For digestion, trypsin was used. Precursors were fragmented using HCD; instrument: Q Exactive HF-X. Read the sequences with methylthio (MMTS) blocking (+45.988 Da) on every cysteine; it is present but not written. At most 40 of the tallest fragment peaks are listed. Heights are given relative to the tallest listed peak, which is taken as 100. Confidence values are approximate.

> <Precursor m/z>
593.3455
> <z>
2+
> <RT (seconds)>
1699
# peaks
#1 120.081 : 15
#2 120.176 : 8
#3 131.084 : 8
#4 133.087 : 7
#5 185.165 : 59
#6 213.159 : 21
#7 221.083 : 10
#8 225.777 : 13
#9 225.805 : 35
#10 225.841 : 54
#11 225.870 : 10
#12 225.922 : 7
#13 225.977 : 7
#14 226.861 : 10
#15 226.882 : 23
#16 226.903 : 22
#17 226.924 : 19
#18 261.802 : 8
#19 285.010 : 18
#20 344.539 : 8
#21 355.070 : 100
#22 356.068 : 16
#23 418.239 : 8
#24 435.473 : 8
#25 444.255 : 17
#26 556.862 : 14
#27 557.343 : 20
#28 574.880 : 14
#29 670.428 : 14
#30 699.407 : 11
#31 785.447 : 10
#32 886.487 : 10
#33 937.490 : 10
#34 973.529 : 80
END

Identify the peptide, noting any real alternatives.
VLSTDILTAPR
Reliability: almost certain

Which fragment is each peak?
a2 185.165, b2 213.159, y4 444.255, y5 557.343, y6 670.428, y7 785.447, y8 886.487, y9 973.529

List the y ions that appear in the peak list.
y4, y5, y6, y7, y8 and y9.

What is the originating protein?
Ral GTPase-activating protein subunit alpha-2 (RALGAPA2, Q2PPJ7), residues 1088 to 1098.

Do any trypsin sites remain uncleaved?
Zero.

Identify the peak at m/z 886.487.
mz=886.487; ion=y8; description=the last 8 residues (TDILTAPR), charge 1+